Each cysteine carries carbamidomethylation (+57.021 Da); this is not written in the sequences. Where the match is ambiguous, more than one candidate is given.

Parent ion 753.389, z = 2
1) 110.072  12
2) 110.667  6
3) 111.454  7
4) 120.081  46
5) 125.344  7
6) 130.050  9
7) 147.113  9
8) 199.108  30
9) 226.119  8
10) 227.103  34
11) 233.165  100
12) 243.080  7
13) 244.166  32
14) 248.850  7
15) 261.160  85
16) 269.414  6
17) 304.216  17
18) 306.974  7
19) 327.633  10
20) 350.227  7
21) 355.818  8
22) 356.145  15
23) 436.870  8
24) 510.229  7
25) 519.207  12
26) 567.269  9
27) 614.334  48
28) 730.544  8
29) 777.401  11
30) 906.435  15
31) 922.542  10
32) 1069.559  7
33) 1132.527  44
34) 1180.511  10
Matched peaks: y1 147.113 | y2 244.166 | y6 614.334 | y7 777.401 | y8 906.435 | y10 1132.527 | b2 261.160 | a2 233.165 | internal PE-CO 199.108 | internal PE 227.103 | internal PEE 356.145 | internal PEEY 519.207 | imm. F 120.081
Likeliest peptide: LFLPEEYPMAAPK
ID confidence: high, 99%
Modifications: none; Calculated monoisotopic mass: 1504.7636 Da; Share of listed intensity explained: 73%; Cleavages seen: 7 of 12; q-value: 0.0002; Measured neutral mass: 1504.763 Da; Stretches of unproven order: L1-F2, P4-E5, P8-A11

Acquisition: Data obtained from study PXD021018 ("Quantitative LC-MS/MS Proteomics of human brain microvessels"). Species of origin: Homo sapiens. The sample: material: brain microvessels; extract: tryptic peptides (FASP). The peptides result from digestion with trypsin. The spectra come from Q Exactive HF, and fragmentation was by HCD.